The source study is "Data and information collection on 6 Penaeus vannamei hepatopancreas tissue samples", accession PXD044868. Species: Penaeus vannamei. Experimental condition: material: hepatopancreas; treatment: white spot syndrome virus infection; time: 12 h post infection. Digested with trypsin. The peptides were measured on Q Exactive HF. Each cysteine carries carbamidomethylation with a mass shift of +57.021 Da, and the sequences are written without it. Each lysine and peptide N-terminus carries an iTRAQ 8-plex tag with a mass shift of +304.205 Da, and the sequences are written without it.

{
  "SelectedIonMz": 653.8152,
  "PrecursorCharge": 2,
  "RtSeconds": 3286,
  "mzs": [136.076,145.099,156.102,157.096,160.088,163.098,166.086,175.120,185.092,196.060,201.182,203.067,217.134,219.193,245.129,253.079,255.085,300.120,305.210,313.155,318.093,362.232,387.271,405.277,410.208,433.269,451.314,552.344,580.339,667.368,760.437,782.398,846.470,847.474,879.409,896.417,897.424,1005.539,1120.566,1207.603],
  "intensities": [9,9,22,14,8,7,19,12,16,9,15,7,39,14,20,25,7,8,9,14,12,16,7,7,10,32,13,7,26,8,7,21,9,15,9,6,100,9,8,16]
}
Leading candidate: GAFSDDPFF, confident, 99%
Calculated monoisotopic mass: 1305.6184 Da | Share of listed intensity explained: 57% | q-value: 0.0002 | Source protein: Heat shock protein 21 (C7M84_020405, A0A3R7LQL8) | Position in protein: 80-88 | Cleavage: one end was not made by the enzyme | Residues the ladder does not order: none
Peak annotations:
* 166.086 = y1
* 203.067 = int. SD
* 217.134 = int. PF-CO
* 245.129 = int. PF
* 305.210 = whole tag
* 313.155 = y2
* 318.093 = int. SDD
* 362.232 = b1
* 405.277 = a2
* 410.208 = y3
* 433.269 = b2
* 552.344 = a3
* 580.339 = b3
* 667.368 = b4
* 782.398 = b5
* 879.409 = b6-H2O
* 897.424 = b6